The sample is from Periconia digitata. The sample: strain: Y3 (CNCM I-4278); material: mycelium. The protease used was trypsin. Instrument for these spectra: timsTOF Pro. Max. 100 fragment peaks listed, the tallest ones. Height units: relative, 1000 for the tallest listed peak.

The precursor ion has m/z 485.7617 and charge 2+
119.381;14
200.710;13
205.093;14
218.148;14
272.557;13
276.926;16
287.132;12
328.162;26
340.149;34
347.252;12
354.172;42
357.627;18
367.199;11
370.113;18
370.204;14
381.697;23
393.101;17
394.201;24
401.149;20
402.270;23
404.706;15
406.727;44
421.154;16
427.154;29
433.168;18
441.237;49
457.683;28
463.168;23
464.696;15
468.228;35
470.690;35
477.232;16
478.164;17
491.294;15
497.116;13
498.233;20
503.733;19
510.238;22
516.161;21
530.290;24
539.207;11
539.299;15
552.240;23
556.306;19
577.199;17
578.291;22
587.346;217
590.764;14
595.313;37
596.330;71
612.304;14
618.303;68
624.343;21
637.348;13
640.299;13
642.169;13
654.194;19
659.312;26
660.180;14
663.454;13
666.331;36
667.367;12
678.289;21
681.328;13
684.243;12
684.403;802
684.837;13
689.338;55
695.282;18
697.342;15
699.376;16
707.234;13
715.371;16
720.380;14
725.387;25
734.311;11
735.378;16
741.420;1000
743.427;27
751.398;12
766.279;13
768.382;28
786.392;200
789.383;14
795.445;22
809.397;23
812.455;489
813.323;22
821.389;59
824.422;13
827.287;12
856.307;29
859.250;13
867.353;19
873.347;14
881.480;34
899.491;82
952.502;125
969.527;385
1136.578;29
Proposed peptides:
  ASAGPGQAIAK, 99%
Mods: none
Elemental formula: C41H71N13O14
Matched intensity: 55%
Bonds covered: 9 of 10
Protein: SH3 domain-containing protein (PDIGIT_LOCUS4798, A0A9W4U964)
Residues whose order the peaks leave open: G6-Q7
Peaks accounted for: 218.148: y2, 287.132: b4, 354.172: internal PGQA, 370.204: internal GQAI, 402.270: y4, 406.727: y9++, 441.237: y10-H2O++, 552.240: b7-NH3, 587.346: y6, 612.304: a8, 640.299: b8, 667.367: y7-NH3, 684.403: y7, 735.378: b9-H2O, 741.420: y8, 812.455: y9, 824.422: b10, 881.480: y10-H2O, 899.491: y10